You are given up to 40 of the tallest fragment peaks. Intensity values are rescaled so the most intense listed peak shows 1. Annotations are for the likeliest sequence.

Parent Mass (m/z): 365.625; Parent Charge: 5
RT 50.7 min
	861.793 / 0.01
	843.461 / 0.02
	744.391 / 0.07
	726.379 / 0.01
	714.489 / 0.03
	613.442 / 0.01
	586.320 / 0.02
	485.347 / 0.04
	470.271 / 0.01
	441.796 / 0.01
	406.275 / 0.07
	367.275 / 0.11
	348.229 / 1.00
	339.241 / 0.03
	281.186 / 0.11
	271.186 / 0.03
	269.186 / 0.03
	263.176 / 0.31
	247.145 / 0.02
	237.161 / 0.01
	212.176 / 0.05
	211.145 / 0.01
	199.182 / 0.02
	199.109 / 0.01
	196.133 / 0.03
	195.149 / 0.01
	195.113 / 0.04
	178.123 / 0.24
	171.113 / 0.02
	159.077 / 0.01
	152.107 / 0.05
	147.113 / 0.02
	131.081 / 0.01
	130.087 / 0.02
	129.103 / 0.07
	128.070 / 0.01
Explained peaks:
147.113 y1 +K
485.347 y4 +PLK
613.442 y5 +K
714.489 y6 +T
406.275 y7++ +P
271.186 y7+++
441.796 y8++ +A
159.077 b2 +SA
744.391 b8
843.461 b9 +V
129.103 y1-H2O
130.087 y1-NH3
726.379 b8-H2O
131.081 a2
Candidate peptides:
1. SATKVDAAVVAPTKPLKK (0.90)
Chemical formula: C82H146N22O24
Intensity explained: 17%
Observed mass: 1823.089 Da

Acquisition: Sample conditions: organism: Nicotiana benthamiana. Digestion protease: trypsin. Recorded with HCD fragmentation (instrument: Orbitrap Exploris 480).